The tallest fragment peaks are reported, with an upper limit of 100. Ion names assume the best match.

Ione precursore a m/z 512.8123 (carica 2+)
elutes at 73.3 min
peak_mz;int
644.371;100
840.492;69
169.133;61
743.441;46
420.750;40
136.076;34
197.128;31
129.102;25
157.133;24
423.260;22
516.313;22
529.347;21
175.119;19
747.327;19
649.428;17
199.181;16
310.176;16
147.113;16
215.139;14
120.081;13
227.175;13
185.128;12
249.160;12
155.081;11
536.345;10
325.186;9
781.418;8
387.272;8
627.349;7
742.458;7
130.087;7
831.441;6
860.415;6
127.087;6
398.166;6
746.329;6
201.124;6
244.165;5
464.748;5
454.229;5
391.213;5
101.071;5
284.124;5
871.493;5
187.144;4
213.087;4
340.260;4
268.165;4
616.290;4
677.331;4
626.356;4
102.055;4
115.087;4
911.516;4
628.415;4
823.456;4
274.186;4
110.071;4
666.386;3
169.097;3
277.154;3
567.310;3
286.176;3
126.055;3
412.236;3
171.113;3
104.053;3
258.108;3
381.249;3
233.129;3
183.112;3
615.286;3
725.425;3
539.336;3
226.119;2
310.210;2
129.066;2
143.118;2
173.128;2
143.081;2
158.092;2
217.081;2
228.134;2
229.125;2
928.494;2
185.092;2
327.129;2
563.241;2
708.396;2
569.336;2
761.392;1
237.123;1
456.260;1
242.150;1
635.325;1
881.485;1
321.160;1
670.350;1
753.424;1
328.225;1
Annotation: y1 +R = 175.119; y2 +V = 274.186; y3 +L = 387.272; y4 +E = 516.313; y5 +Q = 644.371; y6 +V = 743.441; y7 +P = 840.492; y7^2 = 420.750; b2 +LA = 185.128; b4 +PV = 381.249; y1-17 = 158.092; y5-18 = 626.356; y5-17 = 627.349; y6-18 = 725.425; y7-17^2 = 412.236; a2 = 157.133; internal APV = 268.165; internal PVQ = 325.186; internal PVQE = 454.229; internal PVQEL = 567.310; immonium Q = 101.071; immonium E = 102.055
Proposed peptide: LAPVQELVR (near certain)
Modifications: none
Chemical formula: C46H81N13O13
Theoretical neutral mass: 1023.6077 Da
Intensity explained: 42%
Backbone bonds with an ion: 7 of 8
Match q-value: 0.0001
Source protein: Oligopeptide ABC transporter, periplasmic oligopeptide-binding protein (VC_1091, Q9KT14)
Protein positions: 36-44
Species: Vibrio cholerae
Precursor neutral mass: 1023.610 Da
Residues the ladder does not order: L1-A2

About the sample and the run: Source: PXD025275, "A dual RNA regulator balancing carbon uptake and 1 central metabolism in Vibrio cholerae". The sample is from Vibrio cholerae O1 biovar El Tor str. N16961. Recorded for this sample: material: cell lysate immunoprecipitate; genotype: wild type with empty vector control; treatment: anti-FLAG pull-down; medium: LB; time: mid-log phase. Cleavage enzyme: trypsin. Instrument: Q Exactive Plus; fragmentation: HCD.